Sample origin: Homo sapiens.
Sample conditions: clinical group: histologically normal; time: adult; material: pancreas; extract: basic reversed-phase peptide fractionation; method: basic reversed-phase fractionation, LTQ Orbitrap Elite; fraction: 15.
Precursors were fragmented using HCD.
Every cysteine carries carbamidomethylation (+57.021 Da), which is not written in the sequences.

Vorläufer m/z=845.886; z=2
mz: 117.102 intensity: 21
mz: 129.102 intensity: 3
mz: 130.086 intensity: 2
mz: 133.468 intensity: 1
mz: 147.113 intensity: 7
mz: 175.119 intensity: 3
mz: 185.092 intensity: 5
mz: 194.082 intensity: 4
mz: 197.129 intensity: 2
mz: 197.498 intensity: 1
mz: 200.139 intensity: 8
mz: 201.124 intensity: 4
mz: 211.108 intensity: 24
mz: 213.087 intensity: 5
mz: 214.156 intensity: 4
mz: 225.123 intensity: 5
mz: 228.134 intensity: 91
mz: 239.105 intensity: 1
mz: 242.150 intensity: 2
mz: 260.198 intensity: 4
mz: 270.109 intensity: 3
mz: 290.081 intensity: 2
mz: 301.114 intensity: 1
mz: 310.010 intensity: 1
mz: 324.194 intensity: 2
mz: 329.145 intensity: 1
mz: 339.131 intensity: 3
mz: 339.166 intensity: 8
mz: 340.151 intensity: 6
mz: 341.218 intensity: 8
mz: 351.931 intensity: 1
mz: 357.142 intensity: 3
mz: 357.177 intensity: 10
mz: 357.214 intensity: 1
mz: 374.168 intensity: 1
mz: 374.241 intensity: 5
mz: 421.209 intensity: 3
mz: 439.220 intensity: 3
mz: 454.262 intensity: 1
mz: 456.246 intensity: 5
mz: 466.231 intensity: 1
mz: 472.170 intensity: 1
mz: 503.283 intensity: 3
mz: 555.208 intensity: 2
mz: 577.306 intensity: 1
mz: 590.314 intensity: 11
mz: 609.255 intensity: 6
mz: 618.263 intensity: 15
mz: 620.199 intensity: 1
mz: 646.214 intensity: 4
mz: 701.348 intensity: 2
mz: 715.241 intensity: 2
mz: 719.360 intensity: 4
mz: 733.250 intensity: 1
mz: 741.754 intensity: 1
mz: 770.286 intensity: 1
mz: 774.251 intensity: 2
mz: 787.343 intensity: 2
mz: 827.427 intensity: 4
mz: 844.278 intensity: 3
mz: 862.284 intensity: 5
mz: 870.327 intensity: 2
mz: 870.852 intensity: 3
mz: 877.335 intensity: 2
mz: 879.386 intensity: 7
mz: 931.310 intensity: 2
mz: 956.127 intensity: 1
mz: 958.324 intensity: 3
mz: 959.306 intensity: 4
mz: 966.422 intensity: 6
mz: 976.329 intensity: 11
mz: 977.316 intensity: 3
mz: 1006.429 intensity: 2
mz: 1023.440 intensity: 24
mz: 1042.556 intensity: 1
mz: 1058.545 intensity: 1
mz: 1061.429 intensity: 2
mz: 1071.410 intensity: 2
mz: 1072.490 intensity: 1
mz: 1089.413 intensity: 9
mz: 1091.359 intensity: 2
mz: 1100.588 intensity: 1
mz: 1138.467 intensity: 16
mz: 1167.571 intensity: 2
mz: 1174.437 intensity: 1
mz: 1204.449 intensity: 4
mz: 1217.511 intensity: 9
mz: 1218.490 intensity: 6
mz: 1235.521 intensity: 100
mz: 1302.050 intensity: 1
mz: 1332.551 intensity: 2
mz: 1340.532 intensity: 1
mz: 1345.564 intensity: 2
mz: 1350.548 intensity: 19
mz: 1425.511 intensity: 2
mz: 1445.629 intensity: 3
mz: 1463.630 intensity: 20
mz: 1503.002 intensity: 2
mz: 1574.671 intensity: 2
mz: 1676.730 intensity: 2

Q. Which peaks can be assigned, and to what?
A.
129.102  y1-H2O
130.086  y1-NH3
147.113  y1
185.092  internal-DP-CO
200.139  a2
211.108  b2-NH3
213.087  internal-DP
214.156  internal-QL-CO
228.134  b2
242.150  internal-QL
260.198  y2
270.109  internal-PDG
290.081  internal-CE
324.194  b3-NH3
341.218  b3
357.142  internal-PDGS
357.177  internal-QLD
357.214  y3-NH3
374.241  y3
439.220  b4-NH3
456.246  b4
503.283  y4
590.314  y5
609.255  y11-H2O^2+
618.263  y11^2+
646.214  internal-PDGSCE
701.348  y6-H2O
719.360  y6
787.343  y14-H2O^2+
879.386  y7
966.422  y8
1023.440  y9
1138.467  y10
1217.511  y11-H2O
1218.490  y11-NH3
1235.521  y11
1350.548  y12
1445.629  y13-H2O
1463.630  y13
1574.671  y14-NH3

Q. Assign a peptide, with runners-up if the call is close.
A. VQLDPDGSCESENIK
Est. probability: 0.99

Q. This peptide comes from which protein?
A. CUB and zona pellucida-like domain-containing protein 1 (CUZD1, Q86UP6), residues 77 to 91.

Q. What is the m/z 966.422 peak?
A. mz=966.422; ion=y8; description=the last 8 residues (SCESENIK), charge 1+

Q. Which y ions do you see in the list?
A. y1, y2, y3, y4, y5, y6, y7, y8, y9, y10, y11, y12 and y13.

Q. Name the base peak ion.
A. For m/z 1235.521, the assignment is y11: the last 11 residues (PDGSCESENIK), charge 1+.